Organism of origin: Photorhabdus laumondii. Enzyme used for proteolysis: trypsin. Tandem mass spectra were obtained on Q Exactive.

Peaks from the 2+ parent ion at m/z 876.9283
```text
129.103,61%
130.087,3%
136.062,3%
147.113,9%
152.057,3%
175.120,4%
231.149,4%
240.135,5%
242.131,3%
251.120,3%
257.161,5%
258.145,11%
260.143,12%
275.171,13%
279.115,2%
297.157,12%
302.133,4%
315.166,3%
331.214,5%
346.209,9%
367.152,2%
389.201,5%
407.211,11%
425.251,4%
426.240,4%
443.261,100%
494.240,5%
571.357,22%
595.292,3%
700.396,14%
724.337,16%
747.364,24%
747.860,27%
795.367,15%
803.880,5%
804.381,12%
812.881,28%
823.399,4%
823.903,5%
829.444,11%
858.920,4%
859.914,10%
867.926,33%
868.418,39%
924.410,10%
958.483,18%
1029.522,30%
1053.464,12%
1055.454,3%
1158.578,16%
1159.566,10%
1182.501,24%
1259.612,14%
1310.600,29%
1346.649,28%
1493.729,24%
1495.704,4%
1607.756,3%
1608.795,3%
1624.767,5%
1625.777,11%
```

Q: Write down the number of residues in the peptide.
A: 15 amino acid residues.

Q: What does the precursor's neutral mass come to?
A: The calculation (m/z − 1.00728) × 2 returns 1751.842 Da.

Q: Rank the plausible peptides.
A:
- KMFSTEAEEEKPAQK (99%)

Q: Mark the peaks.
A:
mz,ion
443.261,y4
129.103,y1-18
868.418,prec-17^2+
867.926,prec-18^2+
1029.522,y9
1310.600,b11
1346.649,y12
812.881,y14^2+
747.860,y13^2+ 13C
747.364,y13^2+
1493.729,y13
1182.501,b10
571.357,y5
958.483,y8
1158.578,y10
724.337,b6
795.367,b7
1259.612,y11
700.396,y6
275.171,y2
1053.464,b9
804.381,y14-17^2+
297.157,internal PAQ
260.143,b2
407.211,b3
829.444,y7
258.145,y2-17
924.410,b8
1159.566,y10 13C
346.209,y3
147.113,y1
494.240,b4
389.201,b3-18
257.161,y2-18
1624.767,y14
803.880,b14^2+
426.240,y4-17
425.251,y4-18
302.133,internal TEA
595.292,b5
242.131,b2-18
130.087,y1-17
251.120,internal MF-28
279.115,internal MF

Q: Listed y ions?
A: y1, y2, y3, y4, y5, y6, y7, y8, y9, y10, y11, y12, y13 and y14.

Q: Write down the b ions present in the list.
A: b2, b3, b4, b5, b6, b7, b8, b9, b10, b11 and b14.

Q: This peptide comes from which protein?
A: Ribonuclease E (rne, A0A6L9JLK5), residues 575 to 589.

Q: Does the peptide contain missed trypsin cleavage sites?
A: No cut occurred after K1, so the count is 1.